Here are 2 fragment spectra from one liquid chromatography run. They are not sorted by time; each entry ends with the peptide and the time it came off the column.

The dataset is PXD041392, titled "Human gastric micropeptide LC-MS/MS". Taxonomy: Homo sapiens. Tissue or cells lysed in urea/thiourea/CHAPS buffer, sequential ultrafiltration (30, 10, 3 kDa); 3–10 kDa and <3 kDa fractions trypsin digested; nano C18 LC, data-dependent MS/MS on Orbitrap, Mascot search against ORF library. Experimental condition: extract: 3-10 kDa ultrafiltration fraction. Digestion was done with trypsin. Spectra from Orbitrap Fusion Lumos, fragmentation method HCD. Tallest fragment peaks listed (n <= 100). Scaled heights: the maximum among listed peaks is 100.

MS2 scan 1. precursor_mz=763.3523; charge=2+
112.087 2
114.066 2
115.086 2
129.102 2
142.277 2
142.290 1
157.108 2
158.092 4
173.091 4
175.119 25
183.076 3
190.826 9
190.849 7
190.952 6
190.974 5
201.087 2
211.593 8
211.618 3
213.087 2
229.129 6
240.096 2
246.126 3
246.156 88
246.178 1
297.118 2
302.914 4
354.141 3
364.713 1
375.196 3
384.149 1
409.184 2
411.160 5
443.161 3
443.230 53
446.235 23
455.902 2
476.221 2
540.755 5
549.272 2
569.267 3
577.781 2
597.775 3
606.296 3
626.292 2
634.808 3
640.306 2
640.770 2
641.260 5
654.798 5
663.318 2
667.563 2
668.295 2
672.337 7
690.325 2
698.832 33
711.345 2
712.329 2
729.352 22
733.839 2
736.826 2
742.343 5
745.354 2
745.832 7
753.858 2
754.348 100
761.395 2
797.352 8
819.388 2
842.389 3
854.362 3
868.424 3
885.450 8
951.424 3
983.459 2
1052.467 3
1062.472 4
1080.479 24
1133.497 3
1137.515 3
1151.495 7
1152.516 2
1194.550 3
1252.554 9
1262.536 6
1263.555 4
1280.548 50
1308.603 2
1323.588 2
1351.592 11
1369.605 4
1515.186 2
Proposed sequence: EAGGGGPDRGPEAEAR
Confidence in the match: 99%
Could also be: -
Ion assignments: 754.348 = prec-H2O 2+ | 246.156 = y2 | 443.230 = y8 2+ | 1280.548 = b14 | 698.832 = y15 2+ | 175.119 = y1 | 1080.479 = b12 | 446.235 = y4 | 729.352 = y7 | 1351.592 = b15 | 1252.554 = a14 | 885.450 = y8 | 797.352 = b9 | 1151.495 = b13 | 672.337 = y6 | 1262.536 = b14-H2O | 229.129 = y2-NH3 | 540.755 = y10-NH3 2+ | 654.798 = y14-NH3 2+ | 641.260 = b8 | 411.160 = b6-H2O | 173.091 = a2 | 158.092 = y1-NH3 | 1062.472 = b12-H2O | 183.076 = b2-H2O | 354.141 = b5-H2O | 1194.550 = y12-NH3 | 597.775 = y12-NH3 2+ | 854.362 = b10 | 569.267 = y11-NH3 2+ | 375.196 = y3 | 1137.515 = y11-NH3 | 634.808 = y13 2+ | 1133.497 = b13-H2O | 951.424 = b11 | 868.424 = y8-NH3 | 606.296 = y12 2+ | 297.118 = b4-H2O | 626.292 = y13-NH3 2+ | 201.087 = b2 | 112.087 = imm R-NH3 | 690.325 = y15-NH3 2+ | 711.345 = y7-H2O | 1308.603 = y14-NH3 | 663.318 = y14 2+ | 712.329 = y7-NH3 | 157.108 = y1-H2O | 983.459 = y9-NH3 | 1323.588 = a15 | 476.221 = b11 2+ | 577.781 = y11 2+ | 640.770 = b14 2+ | 549.272 = y10 2+ | 240.096 = b3-H2O | 213.087 = int(PD)
RT: 13.2 min

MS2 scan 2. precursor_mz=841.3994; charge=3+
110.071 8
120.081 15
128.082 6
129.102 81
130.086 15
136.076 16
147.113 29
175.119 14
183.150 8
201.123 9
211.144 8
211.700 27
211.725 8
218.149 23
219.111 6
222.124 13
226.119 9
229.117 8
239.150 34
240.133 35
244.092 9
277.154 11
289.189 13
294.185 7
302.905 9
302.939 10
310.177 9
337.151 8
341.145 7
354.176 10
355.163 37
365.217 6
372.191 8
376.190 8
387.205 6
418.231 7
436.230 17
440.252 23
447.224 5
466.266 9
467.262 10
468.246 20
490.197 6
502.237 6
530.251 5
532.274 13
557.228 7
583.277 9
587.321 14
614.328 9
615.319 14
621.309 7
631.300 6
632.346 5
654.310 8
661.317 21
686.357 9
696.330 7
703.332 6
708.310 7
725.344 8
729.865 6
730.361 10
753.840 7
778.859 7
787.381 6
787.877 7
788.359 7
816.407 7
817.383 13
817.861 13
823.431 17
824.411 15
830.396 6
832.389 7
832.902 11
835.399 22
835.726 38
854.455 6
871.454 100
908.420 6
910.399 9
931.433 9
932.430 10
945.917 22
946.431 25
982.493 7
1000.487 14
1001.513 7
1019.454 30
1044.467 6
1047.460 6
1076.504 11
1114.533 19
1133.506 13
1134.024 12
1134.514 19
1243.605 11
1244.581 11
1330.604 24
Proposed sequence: QKDIFAMDDKSENEPIENEAAK
Confidence in the match: 99%
Could also be: -
Ion assignments: 871.454 = y8 | 129.102 = y1-H2O | 835.726 = prec-NH3 3+ | 355.163 = b3-NH3 | 240.133 = b2-NH3 | 239.150 = b2-H2O | 1019.454 = y18 2+ | 147.113 = y1 | 1330.604 = y12 | 218.149 = y2 | 945.917 = y17 2+ | 835.399 = prec-H2O 3+ | 661.317 = y6 | 468.246 = b4-NH3 | 1114.533 = y10 | 436.230 = y8 2+ | 130.086 = y1-NH3 | 120.081 = b2-H2O 2+ | 1000.487 = y9 | 615.319 = b5-NH3 | 1133.506 = y20 2+ | 817.383 = b7-NH3 | 289.189 = y3 | 532.274 = y5 | 817.861 = b14-NH3 2+ | 1243.605 = y11 | 932.430 = b8-NH3 | 467.262 = b4-H2O | 354.176 = b3-H2O | 910.399 = y16 2+ | 201.123 = y2-NH3 | 244.092 = int(EN) | 931.433 = b16 2+ | 614.328 = b5-H2O | 583.277 = int(PIENE) | 686.357 = b6-NH3 | 211.144 = int(PI) | 229.117 = int(DI) | 372.191 = b3 | 183.150 = int(PI-CO) | 654.310 = int(PIENEA) | 376.190 = int(DIF) | 778.859 = y14-NH3 2+ | 418.231 = y4 | 982.493 = y9-H2O | 787.877 = y14 2+ isotope | 341.145 = int(NEP) | 816.407 = b7-H2O | 1044.467 = b18-NH3 2+ | 787.381 = y14 2+ | 631.300 = b11-H2O 2+ | 1047.460 = b9-NH3 | 219.111 = int(FA) | 490.197 = int(MDDK) | 729.865 = y13 2+ | 447.224 = int(DIFA) | 632.346 = b5
RT: 24.5 min